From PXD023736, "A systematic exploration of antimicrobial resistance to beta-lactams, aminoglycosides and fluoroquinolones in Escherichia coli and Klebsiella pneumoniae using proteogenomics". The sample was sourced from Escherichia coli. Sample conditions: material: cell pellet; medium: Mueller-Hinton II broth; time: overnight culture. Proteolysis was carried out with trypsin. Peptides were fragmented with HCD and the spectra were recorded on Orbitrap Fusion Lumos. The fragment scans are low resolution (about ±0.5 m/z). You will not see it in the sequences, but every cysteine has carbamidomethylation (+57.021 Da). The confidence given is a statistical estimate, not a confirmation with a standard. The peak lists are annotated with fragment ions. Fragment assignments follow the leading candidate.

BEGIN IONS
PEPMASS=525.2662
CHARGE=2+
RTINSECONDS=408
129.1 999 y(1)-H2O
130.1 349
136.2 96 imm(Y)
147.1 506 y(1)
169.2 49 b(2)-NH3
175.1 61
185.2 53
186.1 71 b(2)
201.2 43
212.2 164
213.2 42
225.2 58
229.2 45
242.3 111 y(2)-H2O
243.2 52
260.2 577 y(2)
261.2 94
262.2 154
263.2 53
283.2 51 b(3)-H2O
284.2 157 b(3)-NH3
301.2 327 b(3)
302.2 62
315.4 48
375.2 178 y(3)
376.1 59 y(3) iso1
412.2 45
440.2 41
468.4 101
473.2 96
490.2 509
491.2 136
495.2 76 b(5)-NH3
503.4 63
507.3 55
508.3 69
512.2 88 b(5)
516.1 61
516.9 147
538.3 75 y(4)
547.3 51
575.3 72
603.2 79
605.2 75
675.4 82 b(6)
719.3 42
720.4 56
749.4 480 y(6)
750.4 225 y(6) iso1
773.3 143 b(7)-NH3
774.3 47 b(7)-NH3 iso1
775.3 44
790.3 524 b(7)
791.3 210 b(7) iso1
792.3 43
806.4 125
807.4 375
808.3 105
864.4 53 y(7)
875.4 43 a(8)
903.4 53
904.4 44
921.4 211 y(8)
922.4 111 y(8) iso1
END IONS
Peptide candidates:
1. KGDPNYDIK: 99%
Mods: none
Chemical formula: C46H72N12O16
Calculated monoisotopic mass: 1048.5189 Da
Mass error: -1.0 ppm
Matched intensity: 60%
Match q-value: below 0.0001
Organism: Escherichia coli
Precursor neutral mass: 1048.518 Da